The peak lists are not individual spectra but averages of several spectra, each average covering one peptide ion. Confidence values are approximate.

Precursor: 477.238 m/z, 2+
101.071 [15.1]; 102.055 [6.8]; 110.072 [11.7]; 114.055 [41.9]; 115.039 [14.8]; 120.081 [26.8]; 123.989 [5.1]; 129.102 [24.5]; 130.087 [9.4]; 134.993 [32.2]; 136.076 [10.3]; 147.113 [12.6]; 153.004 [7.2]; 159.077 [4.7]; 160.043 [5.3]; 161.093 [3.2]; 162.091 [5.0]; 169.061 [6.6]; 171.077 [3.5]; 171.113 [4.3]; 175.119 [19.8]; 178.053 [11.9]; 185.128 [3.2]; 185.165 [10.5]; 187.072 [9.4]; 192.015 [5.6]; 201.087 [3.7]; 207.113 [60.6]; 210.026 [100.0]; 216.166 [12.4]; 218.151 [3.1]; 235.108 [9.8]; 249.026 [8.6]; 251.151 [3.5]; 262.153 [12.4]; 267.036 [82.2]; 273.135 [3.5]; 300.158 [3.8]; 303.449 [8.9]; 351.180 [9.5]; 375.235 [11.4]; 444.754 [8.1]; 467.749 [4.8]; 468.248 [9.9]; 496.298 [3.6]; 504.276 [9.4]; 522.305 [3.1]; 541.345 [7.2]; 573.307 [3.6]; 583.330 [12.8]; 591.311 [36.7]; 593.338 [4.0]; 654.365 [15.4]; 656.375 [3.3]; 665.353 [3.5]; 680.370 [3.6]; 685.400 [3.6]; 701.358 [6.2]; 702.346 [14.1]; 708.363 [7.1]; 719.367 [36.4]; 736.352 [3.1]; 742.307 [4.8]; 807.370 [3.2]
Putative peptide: SFQSEISR
Estimated probability: 99%
Close rivals: -
Calculated mass: 952.4614 Da
Explained intensity: 32%
Assigned peaks:
175.119,y1
262.153,y2
375.235,y3
504.276,y4
591.311,y5
719.367,y6
235.108,b2
701.358,y6-H2O
702.346,y6-NH3
351.180,y6-H2O^2+
207.113,a2
101.071,immonium Q
102.055,immonium E
120.081,immonium F

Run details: Taxonomy: Escherichia coli. The fragmentation method was HCD.